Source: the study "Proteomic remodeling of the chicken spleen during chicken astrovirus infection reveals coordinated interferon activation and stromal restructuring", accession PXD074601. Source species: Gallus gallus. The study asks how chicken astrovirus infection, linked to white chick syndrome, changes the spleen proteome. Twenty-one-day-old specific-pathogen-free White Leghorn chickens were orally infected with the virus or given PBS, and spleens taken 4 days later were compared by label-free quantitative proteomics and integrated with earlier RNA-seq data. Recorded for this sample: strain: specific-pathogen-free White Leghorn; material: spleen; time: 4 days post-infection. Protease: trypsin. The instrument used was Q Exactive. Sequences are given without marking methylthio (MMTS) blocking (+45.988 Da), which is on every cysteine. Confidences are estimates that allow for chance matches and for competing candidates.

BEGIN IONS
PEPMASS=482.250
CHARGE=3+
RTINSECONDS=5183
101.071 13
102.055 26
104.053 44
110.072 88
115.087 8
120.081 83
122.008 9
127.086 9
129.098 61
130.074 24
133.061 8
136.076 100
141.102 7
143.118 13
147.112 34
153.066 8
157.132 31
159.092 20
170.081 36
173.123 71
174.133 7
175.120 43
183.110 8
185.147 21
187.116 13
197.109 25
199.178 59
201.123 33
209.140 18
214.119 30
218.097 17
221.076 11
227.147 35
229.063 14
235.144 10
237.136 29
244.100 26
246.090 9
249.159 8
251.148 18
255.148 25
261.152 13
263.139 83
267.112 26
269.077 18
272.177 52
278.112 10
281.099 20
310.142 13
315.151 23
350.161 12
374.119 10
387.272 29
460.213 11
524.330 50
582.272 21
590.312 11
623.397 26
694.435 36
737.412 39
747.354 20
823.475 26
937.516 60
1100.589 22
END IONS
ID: VNMYNEAVHLVR
How sure: 99%
Competing matches: nothing close
Calculated monoisotopic mass: 1443.7293 Da
Matched intensity: 32%
Species: Gallus gallus
Measured neutral mass: 1443.728 Da
Order not fixed by the main ion series: V1-N2, L10-V11
Peak labels: y1 175.120; y3 387.272; y4 524.330; y5 623.397; y6 694.435; y7 823.475; y8 937.516; y9 1100.589; b2 214.119; imm(E) 102.055; imm(M) 104.053; imm(H) 110.072; imm(Y) 136.076